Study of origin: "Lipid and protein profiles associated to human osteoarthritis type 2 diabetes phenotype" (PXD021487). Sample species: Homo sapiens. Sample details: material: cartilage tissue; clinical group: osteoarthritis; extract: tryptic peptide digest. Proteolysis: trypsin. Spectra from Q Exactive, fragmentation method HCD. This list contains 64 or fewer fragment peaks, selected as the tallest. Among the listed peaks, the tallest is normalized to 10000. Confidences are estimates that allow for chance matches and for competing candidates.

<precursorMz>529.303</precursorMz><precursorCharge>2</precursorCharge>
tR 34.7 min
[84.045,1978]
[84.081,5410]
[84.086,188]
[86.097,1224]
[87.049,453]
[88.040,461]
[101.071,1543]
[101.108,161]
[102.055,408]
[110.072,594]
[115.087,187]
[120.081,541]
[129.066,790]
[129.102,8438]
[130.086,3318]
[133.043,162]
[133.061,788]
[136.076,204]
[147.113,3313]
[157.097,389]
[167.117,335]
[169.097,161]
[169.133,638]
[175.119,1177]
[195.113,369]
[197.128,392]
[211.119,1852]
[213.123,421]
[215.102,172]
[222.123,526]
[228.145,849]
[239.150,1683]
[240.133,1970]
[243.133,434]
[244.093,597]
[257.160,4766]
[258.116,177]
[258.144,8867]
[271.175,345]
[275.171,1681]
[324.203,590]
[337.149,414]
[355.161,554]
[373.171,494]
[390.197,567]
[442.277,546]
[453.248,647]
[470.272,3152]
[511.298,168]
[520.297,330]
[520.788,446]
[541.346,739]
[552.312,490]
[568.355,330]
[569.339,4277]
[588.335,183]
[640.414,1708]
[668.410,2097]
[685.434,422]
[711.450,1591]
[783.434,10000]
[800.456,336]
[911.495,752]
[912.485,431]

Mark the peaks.
84.05 -> Imm-E-18, 84.08 -> Imm-K-17, 86.10 -> Imm-L/I, 88.04 -> Imm-D, 101.07 -> Imm-Q, 101.11 -> Imm-K, 102.06 -> Imm-E, 129.10 -> y1-18, 130.09 -> y1-17, 147.11 -> y1, 211.12 -> b2-17, 215.10 -> internal VD, 228.15 -> b2, 243.13 -> internal LE, 244.09 -> internal DQ, 257.16 -> y2-18, 258.14 -> y2-17, 275.17 -> y2, 324.20 -> b3-17, 373.17 -> y3-17, 390.20 -> y3, 442.28 -> a4, 453.25 -> b4-17, 470.27 -> b4, 520.30 -> precursor-18^2+, 520.79 -> precursor-17^2+, 541.35 -> a5, 552.31 -> b5-17, 569.34 -> b5, 588.34 -> y5, 640.41 -> a6, 668.41 -> b6, 783.43 -> b7, 911.50 -> b8

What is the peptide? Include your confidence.
ARLEVVDQK [firm, 99%]

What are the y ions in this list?
y1, y2, y3 and y5.